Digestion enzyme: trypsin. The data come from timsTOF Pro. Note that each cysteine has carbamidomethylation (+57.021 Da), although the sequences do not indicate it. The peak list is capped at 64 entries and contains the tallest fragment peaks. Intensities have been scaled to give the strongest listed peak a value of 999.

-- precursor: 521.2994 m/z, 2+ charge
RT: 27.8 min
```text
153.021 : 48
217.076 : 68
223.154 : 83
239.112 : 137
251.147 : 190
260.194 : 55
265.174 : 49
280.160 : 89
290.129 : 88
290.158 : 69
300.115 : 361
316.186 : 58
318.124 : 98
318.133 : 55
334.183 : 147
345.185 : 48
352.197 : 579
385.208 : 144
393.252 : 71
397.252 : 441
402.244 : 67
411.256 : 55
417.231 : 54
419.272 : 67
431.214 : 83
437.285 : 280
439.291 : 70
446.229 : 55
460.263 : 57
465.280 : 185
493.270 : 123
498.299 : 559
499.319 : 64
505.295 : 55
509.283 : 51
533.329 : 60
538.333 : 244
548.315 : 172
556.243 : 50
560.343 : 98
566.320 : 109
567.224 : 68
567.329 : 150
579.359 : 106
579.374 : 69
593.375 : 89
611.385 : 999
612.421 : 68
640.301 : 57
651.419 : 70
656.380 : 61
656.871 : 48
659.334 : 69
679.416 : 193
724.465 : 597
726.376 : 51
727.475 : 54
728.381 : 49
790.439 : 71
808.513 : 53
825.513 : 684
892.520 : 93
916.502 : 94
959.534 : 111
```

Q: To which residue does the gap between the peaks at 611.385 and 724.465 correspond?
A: The spacing of 113.080 matches leucine or isoleucine (L/I), whose residue mass is 113.084.

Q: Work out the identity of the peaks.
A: 260.194 = y(2) +LK, 397.252 = y(3) +H, 498.299 = y(4) +T, 611.385 = y(5) +L, 724.465 = y(6) +L, 825.513 = y(7) +T, 217.076 = b(2) +SE, 318.124 = b(3) +T, 431.214 = b(4) +L, 593.375 = y(5)-H2O, 300.115 = b(3)-H2O, 290.129 = a(3), 223.154 = int. HL-CO, 239.112 = int. TH, 251.147 = int. HL, 334.183 = int. LTH-H2O, 352.197 = int. LTH, 465.280 = int. LLTH

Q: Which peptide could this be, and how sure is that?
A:
1. SETLLTHLK - 99%

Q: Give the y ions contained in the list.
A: y2, y3, y4, y5, y6 and y7.